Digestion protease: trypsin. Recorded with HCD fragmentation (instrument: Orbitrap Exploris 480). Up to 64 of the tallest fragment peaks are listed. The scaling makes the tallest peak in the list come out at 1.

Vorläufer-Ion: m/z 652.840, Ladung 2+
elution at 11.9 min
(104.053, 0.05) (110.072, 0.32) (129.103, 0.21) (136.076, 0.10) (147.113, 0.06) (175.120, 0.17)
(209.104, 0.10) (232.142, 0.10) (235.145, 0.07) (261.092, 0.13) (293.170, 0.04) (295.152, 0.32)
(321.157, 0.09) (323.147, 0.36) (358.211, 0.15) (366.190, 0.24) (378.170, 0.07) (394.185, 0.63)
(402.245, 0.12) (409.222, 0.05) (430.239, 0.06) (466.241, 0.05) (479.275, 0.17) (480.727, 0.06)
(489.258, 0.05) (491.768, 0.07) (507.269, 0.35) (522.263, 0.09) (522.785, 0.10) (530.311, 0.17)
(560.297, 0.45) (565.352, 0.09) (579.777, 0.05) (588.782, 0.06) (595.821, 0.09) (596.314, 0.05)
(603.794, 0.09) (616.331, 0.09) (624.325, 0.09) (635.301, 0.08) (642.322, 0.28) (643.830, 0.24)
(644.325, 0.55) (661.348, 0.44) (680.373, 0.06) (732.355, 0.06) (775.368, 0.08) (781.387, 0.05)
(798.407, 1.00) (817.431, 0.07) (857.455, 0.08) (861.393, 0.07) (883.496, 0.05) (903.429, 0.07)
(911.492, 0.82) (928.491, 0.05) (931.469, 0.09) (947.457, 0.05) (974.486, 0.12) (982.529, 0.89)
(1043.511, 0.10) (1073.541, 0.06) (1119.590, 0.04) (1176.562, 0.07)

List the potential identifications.
GGAHALHMQGIGR [0.99]

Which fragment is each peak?
immonium M	104.053
immonium H	110.072
y1	175.120
int. AH	209.104
y2	232.142
a4	295.152
b4	323.147
a5	366.190
b5	394.185
y4	402.245
a6	479.275
b10^2	480.727
b6-18	489.258
y9^2	491.768
b6	507.269
y5	530.311
y10^2	560.297
y11^2	595.821
a7	616.331
y12^2	624.325
precursor-18^2	643.830
b7	644.325
y6	661.348
b8	775.368
y7-17	781.387
y7	798.407
b9	903.429
y8	911.492
y9	982.529
b11	1073.541
y10	1119.590

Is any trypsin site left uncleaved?
No missed cleavages.

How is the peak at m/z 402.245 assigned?
It is y4 at m/z 402.245: the last 4 residues (GIGR), charge 1+.

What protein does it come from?
5-methylthioadenosine/S-adenosylhomocysteine deaminase (mtaD, Q72B14, Nitratidesulfovibrio vulgaris), residues 349 to 361.

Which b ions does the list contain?
b4, b5, b6, b7, b8, b9, b10 and b11.